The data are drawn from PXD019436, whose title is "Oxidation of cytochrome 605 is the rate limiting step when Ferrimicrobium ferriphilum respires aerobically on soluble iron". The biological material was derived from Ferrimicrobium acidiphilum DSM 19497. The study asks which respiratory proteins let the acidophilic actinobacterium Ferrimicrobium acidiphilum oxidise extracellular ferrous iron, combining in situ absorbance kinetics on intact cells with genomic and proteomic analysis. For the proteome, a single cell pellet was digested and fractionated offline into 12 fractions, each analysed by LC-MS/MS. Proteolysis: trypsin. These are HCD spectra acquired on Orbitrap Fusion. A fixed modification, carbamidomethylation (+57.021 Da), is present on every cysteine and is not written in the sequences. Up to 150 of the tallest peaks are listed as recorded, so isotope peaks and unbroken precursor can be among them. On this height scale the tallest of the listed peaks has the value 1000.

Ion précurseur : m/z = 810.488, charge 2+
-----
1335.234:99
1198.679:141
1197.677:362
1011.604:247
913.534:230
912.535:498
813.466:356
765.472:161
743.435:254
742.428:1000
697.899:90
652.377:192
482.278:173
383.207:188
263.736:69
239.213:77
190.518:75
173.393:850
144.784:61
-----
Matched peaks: 742.428 y6, 813.466 y7 +A, 912.535 y8 +V, 1011.604 y9 +V, 1197.677 y10 +W, 383.207 int PVW, 482.278 int PVWV, 743.435 y6 iso1, 913.534 y8 iso1, 1198.679 y10 iso1
Sequences that fit: {"LLPVWVVAPPIPYR": 0.90}
Formula: C82H126N18O16
Calculated monoisotopic mass: 1618.9599 Da
Share of listed intensity explained: 67%
Residues the ladder does not order: L1-V4, P9-R14